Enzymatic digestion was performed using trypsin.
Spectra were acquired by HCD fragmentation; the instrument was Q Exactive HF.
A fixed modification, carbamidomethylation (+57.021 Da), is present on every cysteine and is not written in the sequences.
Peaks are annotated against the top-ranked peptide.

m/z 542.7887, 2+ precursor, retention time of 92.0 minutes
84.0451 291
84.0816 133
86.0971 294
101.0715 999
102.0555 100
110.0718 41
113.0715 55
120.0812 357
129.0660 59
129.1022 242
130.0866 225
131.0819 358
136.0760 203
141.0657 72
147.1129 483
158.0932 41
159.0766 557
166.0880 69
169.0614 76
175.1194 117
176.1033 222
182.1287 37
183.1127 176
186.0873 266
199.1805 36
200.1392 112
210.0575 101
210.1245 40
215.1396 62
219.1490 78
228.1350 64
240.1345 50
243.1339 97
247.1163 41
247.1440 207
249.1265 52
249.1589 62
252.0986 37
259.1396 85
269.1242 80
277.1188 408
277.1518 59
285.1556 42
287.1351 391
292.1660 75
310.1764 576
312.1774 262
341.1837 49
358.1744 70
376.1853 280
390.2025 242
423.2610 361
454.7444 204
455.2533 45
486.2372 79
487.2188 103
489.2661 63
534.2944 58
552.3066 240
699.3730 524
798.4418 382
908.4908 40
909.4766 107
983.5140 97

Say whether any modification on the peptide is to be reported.
No, none.

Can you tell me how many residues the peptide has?
Length: 9 residues.

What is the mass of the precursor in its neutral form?
(m/z − 1.00728) × 2 = 1083.563 Da.

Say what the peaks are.
147.1129 [y1+ +K]; 310.1764 [y2+ +Y]; 423.2610 [y3+ +L]; 552.3066 [y4+ +E]; 699.3730 [y5+ +F]; 798.4418 [y6+ +V]; 983.5140 [y8+ +GQ]; 159.0766 [b2+ +TG]; 287.1351 [b3+ +Q]; 129.1022 [y1-H2O+]; 130.0866 [y1-NH3+]; 292.1660 [y2-H2O+]; 534.2944 [y4-H2O+]; 341.1837 [y5-H2O++]; 908.4908 [y7-H2O+]; 909.4766 [y7-NH3+]; 454.7444 [y7-H2O++]; 141.0657 [b2-H2O+]; 269.1242 [b3-H2O+]; 131.0819 [a2+]; 259.1396 [a3+]; 158.0932 [int(GQ-CO)]; 186.0873 [int(GQ)]; 200.1392 [int(QV-CO)]; 215.1396 [int(EL-CO)]; 219.1490 [int(VF-CO)]; 228.1350 [int(QV)]; 243.1339 [int(EL)]; 247.1440 [int(VF)]; 277.1188 [int(FE)]; 285.1556 [int(GQV)]; 358.1744 [int(VFE-H2O)]; 376.1853 [int(VFE)]; 390.2025 [int(FEL)]; 84.0451 [immonium E-H2O]; 84.0816 [immonium K-NH3]; 86.0971 [immonium L/I]; 101.0715 [immonium Q]; 102.0555 [immonium E]; 120.0812 [immonium F]; 136.0760 [immonium Y]

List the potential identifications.
TGQVFELYK (prob. 0.99)

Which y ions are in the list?
y1, y2, y3, y4, y5, y6 and y8.